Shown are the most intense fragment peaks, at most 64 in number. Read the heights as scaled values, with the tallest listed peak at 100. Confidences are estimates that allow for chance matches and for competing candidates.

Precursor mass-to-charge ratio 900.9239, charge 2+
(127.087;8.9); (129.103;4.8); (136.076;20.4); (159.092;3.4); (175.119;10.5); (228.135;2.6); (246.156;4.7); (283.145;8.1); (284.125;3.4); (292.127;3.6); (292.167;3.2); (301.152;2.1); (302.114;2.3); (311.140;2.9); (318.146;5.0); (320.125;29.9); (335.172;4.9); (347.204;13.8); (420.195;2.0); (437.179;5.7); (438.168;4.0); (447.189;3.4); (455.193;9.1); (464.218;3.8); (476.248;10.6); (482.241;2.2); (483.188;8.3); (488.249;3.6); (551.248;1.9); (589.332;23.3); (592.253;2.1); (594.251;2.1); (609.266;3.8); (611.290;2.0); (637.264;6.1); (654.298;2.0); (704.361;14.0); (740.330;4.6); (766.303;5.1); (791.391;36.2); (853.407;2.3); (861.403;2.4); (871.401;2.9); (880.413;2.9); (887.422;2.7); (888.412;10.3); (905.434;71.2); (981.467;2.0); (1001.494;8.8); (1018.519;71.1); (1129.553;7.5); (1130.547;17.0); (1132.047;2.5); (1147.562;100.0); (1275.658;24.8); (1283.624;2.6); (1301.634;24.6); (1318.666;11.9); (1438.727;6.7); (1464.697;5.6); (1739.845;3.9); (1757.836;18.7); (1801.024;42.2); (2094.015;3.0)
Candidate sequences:
1) GDFYK(+43.01)ELNSDLETAR - 90%
PTMs: carbamylation on K5; Calculated monoisotopic mass: 1799.8326 Da; Intensity explained: 73%; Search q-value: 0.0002; From protein: 2-amino-3-ketobutyrate coenzyme A ligase (kbl, A0A7H8UBI7); Measured neutral mass: 1799.833 Da
Peak annotations: 175.12 y1 | 246.16 y2 | 347.20 y3 | 476.25 y4 | 589.33 y5 | 704.36 y6 | 791.39 y7 | 905.43 y8 | 1018.52 y9 | 1147.56 y10 | 1318.67 y11 | 320.13 b3 | 483.19 b4 | 887.42 y8-H2O | 888.41 y8-NH3 | 1001.49 y9-NH3 | 1129.55 y10-H2O | 1301.63 y11-NH3 | 1464.70 y12-NH3 | 302.11 b3-H2O | 637.26 b5-NH3 | 766.30 b6-NH3 | 292.13 a3 | 455.19 a4 | 228.14 LN internal | 283.15 FY-CO internal | 301.15 K(+43.01)E internal | 311.14 FY internal | 335.17 YK(+43.01) internal | 464.22 YK(+43.01)E internal | 482.24 FYK(+43.01) internal | 611.29 FYK(+43.01)E internal | 136.08 immonium Y

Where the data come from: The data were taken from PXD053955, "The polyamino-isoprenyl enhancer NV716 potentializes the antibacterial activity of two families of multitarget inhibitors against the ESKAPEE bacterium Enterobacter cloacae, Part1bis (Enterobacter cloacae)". The biological material was derived from Enterobacter cloacae. Recorded for this sample: strain: ATCC 23355; material: cell lysate; extract: streptavidin enrichment of click-labelled proteins. Enzyme: trypsin. Acquired on Q Exactive Plus. Note that fragments of known charge are reported as if singly charged.